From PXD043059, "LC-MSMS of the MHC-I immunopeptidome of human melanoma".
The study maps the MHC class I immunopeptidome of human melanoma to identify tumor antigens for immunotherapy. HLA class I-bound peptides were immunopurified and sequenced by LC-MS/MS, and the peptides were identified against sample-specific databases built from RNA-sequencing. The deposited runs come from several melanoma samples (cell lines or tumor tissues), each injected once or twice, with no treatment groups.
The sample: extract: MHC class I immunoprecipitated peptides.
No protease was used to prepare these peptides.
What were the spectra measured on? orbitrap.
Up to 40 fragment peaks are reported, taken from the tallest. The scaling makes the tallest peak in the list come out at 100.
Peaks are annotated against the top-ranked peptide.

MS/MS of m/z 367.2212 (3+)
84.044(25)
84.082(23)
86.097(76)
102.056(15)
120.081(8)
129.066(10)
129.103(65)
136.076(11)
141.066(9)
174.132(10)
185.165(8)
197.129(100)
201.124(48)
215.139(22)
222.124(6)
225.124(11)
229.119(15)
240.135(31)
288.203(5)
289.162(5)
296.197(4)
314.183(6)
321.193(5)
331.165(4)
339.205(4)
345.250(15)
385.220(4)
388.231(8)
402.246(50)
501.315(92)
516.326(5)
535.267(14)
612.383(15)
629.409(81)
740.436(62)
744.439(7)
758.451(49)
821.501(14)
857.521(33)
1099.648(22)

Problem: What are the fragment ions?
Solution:
m/z 288.20: y2 +RL
m/z 402.25: y3 +N
m/z 501.32: y4 +V
m/z 629.41: y5 +K
m/z 758.45: y6 +E
m/z 857.52: y7 +V
m/z 385.22: y3-NH3
m/z 612.38: y5-NH3
m/z 740.44: y6-H2O
m/z 225.12: b2-H2O
m/z 102.06: a1
m/z 215.14: a2
m/z 1099.65: p
m/z 201.12: internal VE-CO
m/z 229.12: internal VE
m/z 84.04: imm. E-H2O
m/z 84.08: imm. K-NH3
m/z 86.10: imm. L/I

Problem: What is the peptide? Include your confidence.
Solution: ELVEKVNRL [0.99]

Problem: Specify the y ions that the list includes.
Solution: y2, y3, y4, y5, y6 and y7.

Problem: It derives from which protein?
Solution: E3 ubiquitin-protein ligase RNF34 (RNF34, Q969K3), residues 291 to 299.

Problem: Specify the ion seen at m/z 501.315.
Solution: That peak, m/z 501.315, is y4: the last 4 residues (VNRL), charge 1+.

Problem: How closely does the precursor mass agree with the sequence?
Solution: The m/z calculates to 367.2205, so the error is +1.9 ppm.